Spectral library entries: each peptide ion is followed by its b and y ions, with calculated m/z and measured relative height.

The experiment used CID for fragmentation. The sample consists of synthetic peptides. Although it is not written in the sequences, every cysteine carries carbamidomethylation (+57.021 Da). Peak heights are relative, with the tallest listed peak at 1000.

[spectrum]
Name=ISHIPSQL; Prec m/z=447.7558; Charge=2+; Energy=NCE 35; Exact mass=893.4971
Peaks
- 132.102 60 <y1>
- 260.160 120 <y2>
- 318.179 80 <b6^2>
- 338.182 360 <b3>
- 347.193 70 <y3>
- 347.698 20 <y6^2>
- 382.208 1000 <b7^2>
- 391.214 60 <y7^2>
- 451.266 60 <b4>
- 548.319 70 <b5>
- 557.329 40 <y5>
- 635.351 120 <b6>
- 694.388 10 <y6>
- 763.410 480 <b7>
- 781.420 60 <y7>

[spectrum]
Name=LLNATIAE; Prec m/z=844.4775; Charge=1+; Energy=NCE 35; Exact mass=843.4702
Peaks
- 341.218 43 <b3>
- 412.255 87 <b4>
- 433.229 65 <y4>
- 504.266 22 <y5>
- 513.303 348 <b5>
- 618.309 87 <y6>
- 626.387 1000 <b6>
- 697.424 543 <b7>

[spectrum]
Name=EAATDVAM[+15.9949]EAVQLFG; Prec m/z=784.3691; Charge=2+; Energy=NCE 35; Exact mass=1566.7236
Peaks
- 336.192 67 <y3>
- 464.250 333 <y4>
- 488.199 133 <b5>
- 563.319 200 <y5>
- 587.267 267 <b6>
- 634.356 67 <y6>
- 658.304 133 <b7>
- 763.398 467 <y7>
- 805.340 133 <b8>
- 910.434 133 <y8>
- 934.382 267 <b9>
- 981.471 333 <y9>
- 1005.419 400 <b10>
- 1104.488 800 <b11>
- 1232.546 733 <b12>
- 1345.630 1000 <b13>

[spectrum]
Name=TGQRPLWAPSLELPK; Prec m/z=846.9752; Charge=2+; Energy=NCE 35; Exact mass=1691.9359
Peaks
- 244.166 70 <y2>
- 357.250 80 <y3>
- 427.753 60 <y8^2>
- 443.236 80 <b4>
- 455.748 10 <b8^2>
- 486.292 30 <y4>
- 504.275 20 <b9^2>
- 540.289 60 <b5>
- 547.791 30 <b10^2>
- 599.376 20 <y5>
- 604.333 40 <b11^2>
- 625.861 20 <y11^2>
- 653.373 40 <b6>
- 668.854 180 <b12^2>
- 686.408 20 <y6>
- 703.911 20 <y12^2>
- 725.396 80 <b13^2>
- 767.941 10 <y13^2>
- 773.922 20 <b14^2>
- 783.461 190 <y7>
- 796.451 20 <y14^2>
- 839.452 160 <b7>
- 854.498 50 <y8>
- 910.489 440 <b8>
- 1007.542 30 <b9>
- 1040.578 30 <y9>
- 1094.574 40 <b10>
- 1207.658 80 <b11>
- 1250.714 140 <y11>
- 1336.701 400 <b12>
- 1406.815 20 <y12>
- 1449.785 1000 <b13>